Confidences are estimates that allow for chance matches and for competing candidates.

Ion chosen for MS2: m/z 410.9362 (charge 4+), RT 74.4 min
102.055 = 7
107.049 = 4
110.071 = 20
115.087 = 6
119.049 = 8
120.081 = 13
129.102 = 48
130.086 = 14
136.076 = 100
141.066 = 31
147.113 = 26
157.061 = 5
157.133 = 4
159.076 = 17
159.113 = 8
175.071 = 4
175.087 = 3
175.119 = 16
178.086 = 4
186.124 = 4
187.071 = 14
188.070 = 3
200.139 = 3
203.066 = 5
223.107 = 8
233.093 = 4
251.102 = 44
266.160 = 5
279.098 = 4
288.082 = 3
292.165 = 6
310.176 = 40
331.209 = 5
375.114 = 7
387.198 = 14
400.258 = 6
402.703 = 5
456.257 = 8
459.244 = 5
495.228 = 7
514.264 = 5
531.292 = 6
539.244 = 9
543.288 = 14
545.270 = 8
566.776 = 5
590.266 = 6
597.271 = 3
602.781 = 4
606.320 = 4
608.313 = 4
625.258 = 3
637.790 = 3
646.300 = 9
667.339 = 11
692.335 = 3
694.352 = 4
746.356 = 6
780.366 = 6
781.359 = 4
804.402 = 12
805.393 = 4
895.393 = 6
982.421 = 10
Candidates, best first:
- ADYSDGDIHKNDYK (secure, 99%)
Modified residues: none
Chemical formula: C70H101N19O27
Monoisotopic mass: 1639.7114 Da
Matched intensity: 64%
Bond coverage: 10 of 13
Termini: one end was not made by the enzyme
Order not shown by the fragments: A1-D2, G6-D7, N11-D12
Fragment ions: 110.07 -> imm H; 129.10 -> y1-18; 130.09 -> y1-17; 136.08 -> imm Y; 147.11 -> y1; 159.08 -> a2; 175.07 -> int. SD-28; 187.07 -> b2; 203.07 -> int. SD; 223.11 -> int. YS-28; 233.09 -> int. YS-18; 251.10 -> int. YS; 266.16 -> int. HK; 279.10 -> int. DY; 288.08 -> int. DGD; 292.17 -> y2-18; 310.18 -> y2; 375.11 -> int. SDGD; 402.70 -> y6(2+); 459.24 -> y7(2+); 495.23 -> int. HKND; 539.24 -> y4; 545.27 -> y9(2+); 602.78 -> y10(2+); 637.79 -> y11-17(2+); 646.30 -> y11(2+); 667.34 -> y5; 804.40 -> y6

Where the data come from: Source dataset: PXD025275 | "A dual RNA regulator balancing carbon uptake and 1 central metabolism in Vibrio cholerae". The sample comes from Vibrio cholerae O1 biovar El Tor str. N16961. The sample: material: cell lysate immunoprecipitate; genotype: wild type with empty vector control; treatment: anti-FLAG pull-down; medium: LB; time: mid-log phase. Protein digestion was performed with trypsin. Instrument: Q Exactive Plus; fragmentation: HCD.